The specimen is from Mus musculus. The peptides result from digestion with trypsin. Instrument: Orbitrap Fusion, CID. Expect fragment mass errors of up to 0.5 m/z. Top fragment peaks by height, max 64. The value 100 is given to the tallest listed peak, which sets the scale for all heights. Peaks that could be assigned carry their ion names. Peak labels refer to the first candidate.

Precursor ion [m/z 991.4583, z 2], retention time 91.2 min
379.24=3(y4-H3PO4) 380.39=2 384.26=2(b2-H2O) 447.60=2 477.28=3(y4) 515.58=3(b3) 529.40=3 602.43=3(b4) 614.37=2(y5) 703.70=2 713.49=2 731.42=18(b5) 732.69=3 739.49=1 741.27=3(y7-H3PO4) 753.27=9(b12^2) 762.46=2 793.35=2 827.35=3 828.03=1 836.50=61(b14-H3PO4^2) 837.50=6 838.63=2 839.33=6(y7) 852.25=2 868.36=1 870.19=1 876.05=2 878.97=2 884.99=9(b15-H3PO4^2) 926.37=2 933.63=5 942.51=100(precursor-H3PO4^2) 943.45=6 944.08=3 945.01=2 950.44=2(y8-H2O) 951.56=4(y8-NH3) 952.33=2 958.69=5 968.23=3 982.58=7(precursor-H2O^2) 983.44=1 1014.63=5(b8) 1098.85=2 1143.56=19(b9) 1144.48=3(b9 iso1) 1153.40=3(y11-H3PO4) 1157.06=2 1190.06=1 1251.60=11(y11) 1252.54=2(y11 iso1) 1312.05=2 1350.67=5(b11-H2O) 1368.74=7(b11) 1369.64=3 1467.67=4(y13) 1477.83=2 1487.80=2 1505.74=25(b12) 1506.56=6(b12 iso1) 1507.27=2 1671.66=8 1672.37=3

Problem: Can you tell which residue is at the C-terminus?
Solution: The residue is proline (P).

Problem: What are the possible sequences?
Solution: {"[TMT6plex]-ATLSEPGEEPQHPS[Phospho]PP": "confident, 99%"}

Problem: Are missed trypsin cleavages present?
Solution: Count: 0.